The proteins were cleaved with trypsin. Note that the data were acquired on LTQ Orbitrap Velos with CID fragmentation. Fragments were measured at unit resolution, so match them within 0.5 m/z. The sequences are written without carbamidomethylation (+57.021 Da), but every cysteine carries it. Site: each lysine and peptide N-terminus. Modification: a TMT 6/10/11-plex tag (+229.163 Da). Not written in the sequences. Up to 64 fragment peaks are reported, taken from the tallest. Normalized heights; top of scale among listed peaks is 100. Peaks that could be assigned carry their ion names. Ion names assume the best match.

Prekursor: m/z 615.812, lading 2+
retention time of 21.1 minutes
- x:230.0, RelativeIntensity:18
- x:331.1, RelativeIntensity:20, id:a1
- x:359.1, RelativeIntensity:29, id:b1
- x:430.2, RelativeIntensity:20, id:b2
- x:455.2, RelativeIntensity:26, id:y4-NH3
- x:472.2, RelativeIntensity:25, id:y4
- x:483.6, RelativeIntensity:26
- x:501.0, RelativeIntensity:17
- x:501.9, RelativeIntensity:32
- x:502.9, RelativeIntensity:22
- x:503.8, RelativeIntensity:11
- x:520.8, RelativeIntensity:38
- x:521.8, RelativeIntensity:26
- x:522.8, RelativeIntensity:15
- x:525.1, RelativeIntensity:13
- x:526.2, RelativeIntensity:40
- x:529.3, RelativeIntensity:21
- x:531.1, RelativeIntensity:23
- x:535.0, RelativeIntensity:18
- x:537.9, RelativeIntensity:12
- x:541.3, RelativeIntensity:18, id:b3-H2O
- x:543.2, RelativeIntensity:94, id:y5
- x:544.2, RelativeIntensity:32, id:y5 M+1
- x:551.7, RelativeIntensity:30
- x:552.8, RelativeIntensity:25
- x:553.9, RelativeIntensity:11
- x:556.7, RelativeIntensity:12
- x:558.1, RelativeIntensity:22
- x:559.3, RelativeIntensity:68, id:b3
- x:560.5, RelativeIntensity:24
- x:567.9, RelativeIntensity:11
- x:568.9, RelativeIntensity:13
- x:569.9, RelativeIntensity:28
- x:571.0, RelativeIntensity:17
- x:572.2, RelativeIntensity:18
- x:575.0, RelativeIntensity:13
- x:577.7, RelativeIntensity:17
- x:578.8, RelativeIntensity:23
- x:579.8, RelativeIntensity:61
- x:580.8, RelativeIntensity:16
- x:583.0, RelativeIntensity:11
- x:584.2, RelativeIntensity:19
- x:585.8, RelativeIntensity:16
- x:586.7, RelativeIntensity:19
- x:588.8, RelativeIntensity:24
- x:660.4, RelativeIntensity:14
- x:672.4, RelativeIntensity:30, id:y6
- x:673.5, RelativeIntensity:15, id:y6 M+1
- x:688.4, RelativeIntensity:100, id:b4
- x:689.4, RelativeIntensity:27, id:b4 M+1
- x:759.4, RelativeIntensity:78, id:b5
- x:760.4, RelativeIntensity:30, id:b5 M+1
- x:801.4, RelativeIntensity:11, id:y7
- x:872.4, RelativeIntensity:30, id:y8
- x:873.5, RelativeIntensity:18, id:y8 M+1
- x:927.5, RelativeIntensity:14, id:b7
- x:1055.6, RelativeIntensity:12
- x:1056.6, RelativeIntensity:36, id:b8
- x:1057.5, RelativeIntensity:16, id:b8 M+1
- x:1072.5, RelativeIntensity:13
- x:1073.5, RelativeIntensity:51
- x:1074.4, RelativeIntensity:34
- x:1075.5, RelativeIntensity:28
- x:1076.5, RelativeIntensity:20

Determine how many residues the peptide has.
It contains 9 residues.

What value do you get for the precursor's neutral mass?
Evaluating 2 × (m/z − 1.00728) gives 1229.609 Da.

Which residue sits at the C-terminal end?
Arginine [R].

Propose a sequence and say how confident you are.
EAEEAPAER (prob. 99%)

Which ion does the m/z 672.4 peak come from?
m/z 672.4 is assigned as y6, that is, the last 6 residues (EAPAER), charge 1+.

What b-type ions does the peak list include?
b1, b2, b3, b4, b5, b7 and b8.